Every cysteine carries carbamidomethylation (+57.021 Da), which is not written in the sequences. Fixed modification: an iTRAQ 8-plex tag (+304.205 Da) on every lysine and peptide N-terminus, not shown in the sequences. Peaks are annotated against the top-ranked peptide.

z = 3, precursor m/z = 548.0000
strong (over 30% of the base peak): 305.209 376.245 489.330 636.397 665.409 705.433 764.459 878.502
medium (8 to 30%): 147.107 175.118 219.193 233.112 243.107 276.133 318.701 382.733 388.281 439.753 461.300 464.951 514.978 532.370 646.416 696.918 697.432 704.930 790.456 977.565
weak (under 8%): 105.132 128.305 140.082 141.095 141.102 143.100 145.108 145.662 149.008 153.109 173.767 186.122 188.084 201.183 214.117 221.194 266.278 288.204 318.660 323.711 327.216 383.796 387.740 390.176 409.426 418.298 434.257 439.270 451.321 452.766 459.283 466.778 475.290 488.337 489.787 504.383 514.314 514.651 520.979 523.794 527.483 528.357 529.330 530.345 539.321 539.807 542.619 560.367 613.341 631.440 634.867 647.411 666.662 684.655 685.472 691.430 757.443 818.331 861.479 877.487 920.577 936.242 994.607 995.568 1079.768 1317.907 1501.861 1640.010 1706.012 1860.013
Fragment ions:
186.122	internal NV-CO
214.117	internal NV
233.112	y2
243.107	internal QN
276.133	internal FQ
305.209	whole tag
376.245	b1
390.176	internal FQN
489.330	b2
532.370	internal VK
631.440	internal VKV
636.397	b3
646.416	internal NVK
665.409	y3
696.918	b7-NH3^2+
705.433	b7^2+
764.459	b4
861.479	b5-NH3
878.502	b5
977.565	b6
Likeliest peptide: AIFQNVKVD, very strong
Theoretical neutral mass: 1640.9711 Da
Bonds covered: 7 of 8
Source protein: Transmembrane 9 superfamily member (PTTT1_LOCUS46483, A0A8J9X954)
Protein positions: 463-471
Residues whose order the peaks leave open: V8-D9

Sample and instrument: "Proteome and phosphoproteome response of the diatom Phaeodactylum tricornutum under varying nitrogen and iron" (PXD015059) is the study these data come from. organism=Phaeodactylum tricornutum. Peptides were produced with trypsin as the protease. The measurements were made on LTQ Orbitrap Velos.